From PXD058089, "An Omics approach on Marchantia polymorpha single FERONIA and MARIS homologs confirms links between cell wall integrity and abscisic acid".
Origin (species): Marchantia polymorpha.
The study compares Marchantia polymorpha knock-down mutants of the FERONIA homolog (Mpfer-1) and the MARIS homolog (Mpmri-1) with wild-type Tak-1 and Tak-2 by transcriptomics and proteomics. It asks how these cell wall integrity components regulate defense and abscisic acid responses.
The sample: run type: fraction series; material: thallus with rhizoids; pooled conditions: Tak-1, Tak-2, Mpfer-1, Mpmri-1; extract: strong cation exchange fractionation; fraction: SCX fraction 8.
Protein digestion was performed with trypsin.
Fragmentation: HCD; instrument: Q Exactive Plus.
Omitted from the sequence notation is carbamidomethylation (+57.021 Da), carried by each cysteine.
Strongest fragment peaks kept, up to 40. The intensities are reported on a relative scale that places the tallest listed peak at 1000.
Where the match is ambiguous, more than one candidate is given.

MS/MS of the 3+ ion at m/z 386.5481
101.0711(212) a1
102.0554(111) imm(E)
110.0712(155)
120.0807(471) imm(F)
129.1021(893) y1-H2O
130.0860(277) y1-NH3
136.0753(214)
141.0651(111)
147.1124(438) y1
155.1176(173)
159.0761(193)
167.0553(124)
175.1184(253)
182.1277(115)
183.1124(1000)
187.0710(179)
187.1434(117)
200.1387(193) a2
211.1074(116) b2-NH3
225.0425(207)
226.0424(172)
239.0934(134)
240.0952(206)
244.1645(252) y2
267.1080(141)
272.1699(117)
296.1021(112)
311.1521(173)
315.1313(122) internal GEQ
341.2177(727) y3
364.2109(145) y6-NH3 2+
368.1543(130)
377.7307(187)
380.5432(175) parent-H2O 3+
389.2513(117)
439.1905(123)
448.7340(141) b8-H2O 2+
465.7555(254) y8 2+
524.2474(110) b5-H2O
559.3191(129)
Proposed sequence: QVGEQFKPPK (prob. 0.90)
Modified residues: none | Calculated monoisotopic mass: 1156.6241 Da | Backbone bonds with an ion: 4 of 9 | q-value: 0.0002